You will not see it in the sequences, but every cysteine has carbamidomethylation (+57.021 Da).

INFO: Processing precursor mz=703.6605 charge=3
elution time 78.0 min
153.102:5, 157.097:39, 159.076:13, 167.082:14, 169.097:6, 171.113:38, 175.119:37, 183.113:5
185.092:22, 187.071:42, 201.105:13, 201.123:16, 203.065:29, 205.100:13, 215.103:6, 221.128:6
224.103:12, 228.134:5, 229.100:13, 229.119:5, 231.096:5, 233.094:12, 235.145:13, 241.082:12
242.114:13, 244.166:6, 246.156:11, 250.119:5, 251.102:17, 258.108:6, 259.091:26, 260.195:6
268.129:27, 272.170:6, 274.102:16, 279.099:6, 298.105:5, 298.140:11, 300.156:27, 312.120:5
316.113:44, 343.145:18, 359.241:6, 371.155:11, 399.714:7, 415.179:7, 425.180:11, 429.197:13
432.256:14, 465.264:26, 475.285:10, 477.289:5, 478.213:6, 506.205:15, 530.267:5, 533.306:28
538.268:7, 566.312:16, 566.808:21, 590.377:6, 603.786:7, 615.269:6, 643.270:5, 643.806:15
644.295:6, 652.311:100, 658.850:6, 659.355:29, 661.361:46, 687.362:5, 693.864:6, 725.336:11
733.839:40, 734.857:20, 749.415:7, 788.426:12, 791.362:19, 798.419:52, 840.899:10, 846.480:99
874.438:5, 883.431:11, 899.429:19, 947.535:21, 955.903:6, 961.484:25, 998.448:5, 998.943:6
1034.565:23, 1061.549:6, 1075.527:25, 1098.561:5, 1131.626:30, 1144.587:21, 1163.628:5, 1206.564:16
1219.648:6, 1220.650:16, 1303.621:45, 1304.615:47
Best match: LGEEVDYPMNYHQTGSIR (confidence 0.99)
Chemical formula: C91H137N25O31S; Mass error: -1.7 ppm; Matched intensity: 44%; Backbone bonds with an ion: 15 of 17; Protein match: Aminomethyl transferase family protein (SPO3400, Q5LN12); Species: Ruegeria pomeroyi; Observed mass: 2107.960 Da; Order not shown by the fragments: G15-I17
Peak identities:
652.311 → y11^2+
798.419 → y7
1304.615 → y11 iso1
661.361 → y6
1303.621 → y11
316.113 → int GEE
733.839 → y12^2+
171.113 → b2
175.119 → y1
533.306 → y5
300.156 → b3
1075.527 → y9
961.484 → y8
791.362 → y13^2+
343.145 → int PMN
1206.564 → y10
643.806 → y11-NH3^2+
506.205 → int YPMN
432.256 → y4
429.197 → b4
725.336 → y12-NH3^2+
840.899 → y14^2+
538.268 → y9^2+
603.786 → y10^2+
399.714 → y7^2+
415.179 → int GEEV
998.943 → y17^2+ iso1
643.270 → int PMNYH
298.105 → int GEE-H2O
153.102 → b2-H2O
998.448 → y17^2+
Looks chimeric with: SDAPSTPYQVLAR, 2+, precursor 702.86. Ions: b2 203.065, y2 246.156, b3 274.102, y3 359.241, b4 371.155, y7 846.480, y8 947.535, y9 1034.565

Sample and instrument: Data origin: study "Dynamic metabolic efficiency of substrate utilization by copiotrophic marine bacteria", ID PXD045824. The study covers Alteromonas macleodii and Ruegeria pomeroyi DSS-3. Experimental condition: strain: DSS-3; material: cells; medium: acetate. Digestion enzyme: trypsin. Source instrument: Orbitrap Fusion.